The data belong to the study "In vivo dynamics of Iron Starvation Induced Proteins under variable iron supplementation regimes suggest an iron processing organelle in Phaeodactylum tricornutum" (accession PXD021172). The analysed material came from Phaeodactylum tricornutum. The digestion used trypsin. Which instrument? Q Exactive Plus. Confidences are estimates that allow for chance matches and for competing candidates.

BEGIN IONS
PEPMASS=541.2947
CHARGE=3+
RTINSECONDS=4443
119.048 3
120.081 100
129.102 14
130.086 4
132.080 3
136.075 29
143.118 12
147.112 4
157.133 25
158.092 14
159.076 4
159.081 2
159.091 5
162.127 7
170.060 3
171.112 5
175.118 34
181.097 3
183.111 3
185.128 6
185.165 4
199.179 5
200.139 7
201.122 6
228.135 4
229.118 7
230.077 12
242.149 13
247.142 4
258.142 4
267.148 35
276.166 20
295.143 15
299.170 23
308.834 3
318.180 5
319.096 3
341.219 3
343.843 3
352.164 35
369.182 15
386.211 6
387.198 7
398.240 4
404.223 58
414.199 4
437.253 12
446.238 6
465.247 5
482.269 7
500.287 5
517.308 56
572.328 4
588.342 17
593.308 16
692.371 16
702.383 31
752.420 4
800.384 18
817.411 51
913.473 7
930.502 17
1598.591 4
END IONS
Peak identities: imm F 120.08 | int(GL-28) 143.12 | int(AI-28) 157.13 | y(1)-17 158.09 | int(GL) 171.11 | y(1) 175.12 | int(AI) 185.13 | int(QV-28) 200.14 | int(LD-28) 201.12 | int(QV) 228.14 | int(LD) 229.12 | int(DN) 230.08 | int(LQ) 242.15 | a(2) 267.15 | y(2) 276.17 | b(2) 295.14 | int(GLQ) 299.17 | int(FGL) 318.18 | int(LQV) 341.22 | b(3) 352.16 | y(3)-18 386.21 | y(3)-17 387.20 | int(GLQV) 398.24 | y(3) 404.22 | int(LDNA) 414.20 | a(4) 437.25 | int(FGLQ) 446.24 | b(4) 465.25 | y(4)-17 500.29 | y(4) 517.31 | y(5) 588.34 | b(5) 593.31 | b(6) 692.37 | y(6) 702.38 | y(7)-17 800.38 | y(7) 817.41 | y(8)-17 913.47 | y(8) 930.50
Proposed peptides:
  FFGLQVLDNAIQTR, 0.99
Monoisotopic mass: 1620.8624 Da | Mass error: -0.1 ppm | Explained intensity: 83% | From protein: Exportin-1 (PTTT1_LOCUS33300, A0A8J9X6S1) | Protein positions: 71-84 | Protein's organism: Phaeodactylum tricornutum | Measured neutral mass: 1620.862 Da